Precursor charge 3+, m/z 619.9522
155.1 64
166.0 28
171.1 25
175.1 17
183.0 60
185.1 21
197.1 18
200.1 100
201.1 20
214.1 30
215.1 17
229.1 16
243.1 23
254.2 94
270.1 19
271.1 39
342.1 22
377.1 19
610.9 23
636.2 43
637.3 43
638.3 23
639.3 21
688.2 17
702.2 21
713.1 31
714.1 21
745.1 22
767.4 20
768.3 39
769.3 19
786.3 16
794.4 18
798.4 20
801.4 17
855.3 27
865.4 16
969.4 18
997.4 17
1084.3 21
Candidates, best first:
  AQAVLEEDHYGM[Oxidation]EDVK[Label:13C(6)15N(2)] 99%
Elemental formula: C72[13C]6H120N18[15N]2O30S
Theoretical neutral mass: 1856.8342 Da
Precursor error: +0.3 ppm
Matched intensity: 44%
Bond coverage: 8 of 15
Species: Homo sapiens
Peak identities:
155.1,y1
183.0,b2-NH3
185.1,y3++
200.1,b2
243.1,a3
254.2,y2
271.1,b3
342.1,a4
688.2,y11++
702.2,y6
745.1,y12++ or b13++
865.4,y7

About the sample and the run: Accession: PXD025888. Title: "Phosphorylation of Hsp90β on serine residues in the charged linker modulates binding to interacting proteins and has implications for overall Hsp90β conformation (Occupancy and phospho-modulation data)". This sample is of Homo sapiens origin. MS instrument: Orbitrap Fusion. Fragments were measured at unit resolution, so match them within 0.5 m/z.